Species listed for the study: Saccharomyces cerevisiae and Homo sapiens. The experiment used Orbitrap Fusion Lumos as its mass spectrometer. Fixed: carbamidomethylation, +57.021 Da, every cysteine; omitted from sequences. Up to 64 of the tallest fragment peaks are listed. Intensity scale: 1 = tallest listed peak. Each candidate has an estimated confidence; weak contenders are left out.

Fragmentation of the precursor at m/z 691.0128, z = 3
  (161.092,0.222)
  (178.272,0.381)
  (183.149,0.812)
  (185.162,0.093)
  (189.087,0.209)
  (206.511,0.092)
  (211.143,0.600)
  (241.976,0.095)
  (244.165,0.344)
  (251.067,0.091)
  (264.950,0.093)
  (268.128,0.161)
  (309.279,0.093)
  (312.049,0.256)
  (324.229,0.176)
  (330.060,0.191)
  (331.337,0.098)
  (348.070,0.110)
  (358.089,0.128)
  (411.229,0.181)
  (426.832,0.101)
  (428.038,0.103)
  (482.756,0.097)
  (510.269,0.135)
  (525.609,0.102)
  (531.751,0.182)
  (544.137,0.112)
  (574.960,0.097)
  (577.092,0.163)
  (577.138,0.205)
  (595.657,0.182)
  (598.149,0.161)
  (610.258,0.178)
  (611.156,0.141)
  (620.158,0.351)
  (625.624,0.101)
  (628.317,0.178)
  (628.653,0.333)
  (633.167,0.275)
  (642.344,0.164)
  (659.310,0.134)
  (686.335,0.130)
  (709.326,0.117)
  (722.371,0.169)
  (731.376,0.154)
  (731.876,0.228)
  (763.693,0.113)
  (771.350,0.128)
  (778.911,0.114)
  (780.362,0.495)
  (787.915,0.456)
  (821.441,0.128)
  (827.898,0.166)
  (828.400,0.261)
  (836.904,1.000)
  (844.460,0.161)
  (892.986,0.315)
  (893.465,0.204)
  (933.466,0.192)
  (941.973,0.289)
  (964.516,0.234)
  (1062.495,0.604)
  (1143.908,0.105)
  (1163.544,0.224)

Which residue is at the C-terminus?
K (lysine).

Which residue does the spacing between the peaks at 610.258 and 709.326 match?
Between the peaks lies a gap of 99.068, matching valine (V), for which the residue mass is 99.068.

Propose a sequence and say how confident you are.
TSPIISTAHTPQQVAQS[Phospho]PK
ID confidence: confident, 99%
Could also be: -

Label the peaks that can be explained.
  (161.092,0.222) a2
  (178.272,0.381) unknown
  (183.149,0.812) PI-CO internal
  (185.162,0.093) unknown
  (189.087,0.209) b2
  (206.511,0.092) unknown
  (211.143,0.600) PI internal
  (241.976,0.095) unknown
  (244.165,0.344) y2
  (251.067,0.091) unknown
  (264.950,0.093) unknown
  (268.128,0.161) b3-H2O
  (309.279,0.093) unknown
  (312.049,0.256) unknown
  (324.229,0.176) PII internal
  (330.060,0.191) unknown
  (331.337,0.098) unknown
  (348.070,0.110) unknown
  (358.089,0.128) unknown
  (411.229,0.181) unknown
  (426.832,0.101) unknown
  (428.038,0.103) unknown
  (482.756,0.097) unknown
  (510.269,0.135) unknown
  (525.609,0.102) unknown
  (531.751,0.182) y9^2+
  (544.137,0.112) unknown
  (574.960,0.097) unknown
  (577.092,0.163) unknown
  (577.138,0.205) unknown
  (595.657,0.182) unknown
  (598.149,0.161) unknown
  (610.258,0.178) y5
  (611.156,0.141) unknown
  (620.158,0.351) unknown
  (625.624,0.101) unknown
  (628.317,0.178) y17^3+
  (628.653,0.333) y17^3+ isotope
  (633.167,0.275) unknown
  (642.344,0.164) unknown
  (659.310,0.134) unknown
  (686.335,0.130) unknown
  (709.326,0.117) y6
  (722.371,0.169) unknown
  (731.376,0.154) unknown
  (731.876,0.228) unknown
  (763.693,0.113) unknown
  (771.350,0.128) y14-H2O^2+
  (778.911,0.114) unknown
  (780.362,0.495) y14^2+
  (787.915,0.456) y15-H3PO4^2+
  (821.441,0.128) unknown
  (827.898,0.166) y15-H2O^2+
  (828.400,0.261) y15-H2O^2+ isotope
  (836.904,1.000) y15^2+
  (844.460,0.161) y16-H3PO4^2+
  (892.986,0.315) y17-H3PO4^2+
  (893.465,0.204) unknown
  (933.466,0.192) y17-NH3^2+
  (941.973,0.289) y17^2+
  (964.516,0.234) y9-H3PO4
  (1062.495,0.604) y9
  (1143.908,0.105) unknown
  (1163.544,0.224) y10